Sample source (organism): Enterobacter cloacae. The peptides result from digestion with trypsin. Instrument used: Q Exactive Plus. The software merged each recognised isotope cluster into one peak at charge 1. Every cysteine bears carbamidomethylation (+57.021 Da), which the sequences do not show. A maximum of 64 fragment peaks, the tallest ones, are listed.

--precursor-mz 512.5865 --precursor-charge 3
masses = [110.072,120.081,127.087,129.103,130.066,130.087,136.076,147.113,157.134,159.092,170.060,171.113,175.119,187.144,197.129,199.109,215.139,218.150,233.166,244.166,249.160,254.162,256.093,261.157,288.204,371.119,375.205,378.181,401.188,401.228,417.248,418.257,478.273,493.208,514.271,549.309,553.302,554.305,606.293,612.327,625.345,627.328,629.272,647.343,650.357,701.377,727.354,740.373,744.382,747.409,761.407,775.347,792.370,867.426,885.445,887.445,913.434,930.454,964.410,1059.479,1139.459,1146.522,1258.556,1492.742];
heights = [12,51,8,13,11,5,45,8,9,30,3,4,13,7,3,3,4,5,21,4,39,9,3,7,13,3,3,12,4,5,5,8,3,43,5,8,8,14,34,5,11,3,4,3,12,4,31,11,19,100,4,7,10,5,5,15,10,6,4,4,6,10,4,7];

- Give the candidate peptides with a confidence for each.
  RPFK[+43.0058]GDWLDCAK
Confidence: 0.90
Alternative assignments: nothing close

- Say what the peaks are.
    147.11 y1
  218.15 y2
  378.18 y3
  493.21 y4
  606.29 y5
  792.37 y6
  964.41 y8
  254.16 b2
  401.23 b3
  744.38 b6
  930.45 b7
  129.10 y1-H2O
  130.09 y1-NH3
  775.35 y6-NH3
  612.33 b5-NH3
  727.35 b6-NH3
  913.43 b7-NH3
  120.08 immonium F
  159.09 immonium W

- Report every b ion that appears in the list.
  b2, b3, b6 and b7.